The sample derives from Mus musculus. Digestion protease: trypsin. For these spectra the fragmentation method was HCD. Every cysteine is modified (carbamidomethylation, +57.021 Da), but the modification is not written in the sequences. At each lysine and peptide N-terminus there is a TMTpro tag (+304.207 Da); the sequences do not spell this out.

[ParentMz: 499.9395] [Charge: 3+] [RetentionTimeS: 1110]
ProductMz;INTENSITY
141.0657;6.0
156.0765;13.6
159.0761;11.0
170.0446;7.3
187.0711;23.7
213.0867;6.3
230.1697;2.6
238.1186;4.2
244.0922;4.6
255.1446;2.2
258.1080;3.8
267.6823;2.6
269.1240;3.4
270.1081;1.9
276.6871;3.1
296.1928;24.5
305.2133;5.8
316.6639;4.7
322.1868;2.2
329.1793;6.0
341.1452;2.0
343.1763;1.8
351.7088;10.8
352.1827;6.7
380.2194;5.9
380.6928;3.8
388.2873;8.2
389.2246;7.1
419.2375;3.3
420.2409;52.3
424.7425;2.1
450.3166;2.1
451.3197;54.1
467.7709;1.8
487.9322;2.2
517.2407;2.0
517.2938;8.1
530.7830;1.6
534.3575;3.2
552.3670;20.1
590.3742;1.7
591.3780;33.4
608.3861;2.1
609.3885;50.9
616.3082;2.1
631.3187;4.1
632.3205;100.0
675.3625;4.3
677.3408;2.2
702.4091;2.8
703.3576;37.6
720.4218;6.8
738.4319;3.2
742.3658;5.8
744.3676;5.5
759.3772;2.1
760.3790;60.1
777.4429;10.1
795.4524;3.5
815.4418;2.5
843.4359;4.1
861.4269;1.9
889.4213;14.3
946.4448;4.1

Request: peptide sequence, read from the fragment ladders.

The neutral mass is 1496.797 Da for the 3+ precursor at m/z 499.9395.

y series, C-terminal end first, starting from the mass of water plus a proton (19.018):
y1 451.3197: +432.3019 = K(+304.21)
y2 552.3670: +101.0473 = T
y3 609.3885: +57.0215 = G
y4 738.4319: +129.0434 = E
y5 795.4524: +57.0205 = G
Gap between the last y ion and the whole peptide (MH+): 702.35 = a gap, not read here

b fragments, read from the N-terminus, starting with one proton (1.007):
b1 420.2409: +419.2336 = D with the terminal +304.21
b2 517.2938: +97.0529 = P
b3 632.3205: +115.0267 = D
b4 703.3576: +71.0371 = A
b5 760.3790: +57.0214 = G
b6 889.4213: +129.0423 = E
b7 946.4448: +57.0235 = G
From the final b ion to the full peptide (MH+, water subtracted): 533.35 = tentatively K(+304.21) + T, order unknown

The match is the peptide DPDAGEGTK. Its calculated mass is 1496.797 Da.

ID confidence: almost certain, 99%
What each peak is:
451.32: y(1) +K
552.37: y(2) +T
276.69: y(2)^2
609.39: y(3) +G
738.43: y(4) +E
795.45: y(5) +G
420.24: b(1) +D
517.29: b(2) +P
632.32: b(3) +D
703.36: b(4) +A
760.38: b(5) +G
889.42: b(6) +E
946.44: b(7) +G
534.36: y(2)-H2O
267.68: y(2)-H2O^2
591.38: y(3)-H2O
296.19: y(3)-H2O^2
720.42: y(4)-H2O
777.44: y(5)-H2O
389.22: y(5)-H2O^2
424.74: y(6)-H2O^2
530.78: y(8)-H2O^2
742.37: b(5)-H2O
675.36: a(4)
861.43: a(6)
141.07: int(GT-H2O)
159.08: int(GT)
187.07: int(DA)
213.09: int(PD)
244.09: int(DAG)
258.11: int(AGE)
341.15: int(PDAG)
305.21: intact tag